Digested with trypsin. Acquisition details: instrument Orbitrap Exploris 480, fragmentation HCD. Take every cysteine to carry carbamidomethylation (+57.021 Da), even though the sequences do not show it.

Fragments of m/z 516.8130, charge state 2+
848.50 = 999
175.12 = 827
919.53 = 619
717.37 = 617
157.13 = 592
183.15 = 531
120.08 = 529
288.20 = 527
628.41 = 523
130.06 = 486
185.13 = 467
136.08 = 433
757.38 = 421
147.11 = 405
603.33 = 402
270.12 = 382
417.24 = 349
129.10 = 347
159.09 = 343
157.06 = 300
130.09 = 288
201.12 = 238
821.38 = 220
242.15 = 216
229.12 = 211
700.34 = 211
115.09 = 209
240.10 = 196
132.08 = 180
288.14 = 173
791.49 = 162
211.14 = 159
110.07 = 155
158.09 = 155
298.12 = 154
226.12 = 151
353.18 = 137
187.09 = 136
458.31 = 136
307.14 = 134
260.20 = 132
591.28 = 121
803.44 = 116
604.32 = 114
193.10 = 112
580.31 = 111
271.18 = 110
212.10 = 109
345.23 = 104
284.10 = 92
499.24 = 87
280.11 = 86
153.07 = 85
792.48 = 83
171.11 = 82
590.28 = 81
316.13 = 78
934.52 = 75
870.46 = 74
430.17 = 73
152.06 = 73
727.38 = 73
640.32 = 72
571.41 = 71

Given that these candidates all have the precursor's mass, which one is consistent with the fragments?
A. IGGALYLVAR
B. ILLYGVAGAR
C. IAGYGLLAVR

Answer: C (IAGYGLLAVR).

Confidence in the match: 99%
Annotation: 848.50 y8 | 175.12 y1 | 919.53 y9 | 157.13 a2 | 628.41 y6 | 185.13 b2 | 136.08 immonium Y | 242.15 b3 | 791.49 y7 | 158.09 y1-NH3 | 458.31 y4 | 345.23 y3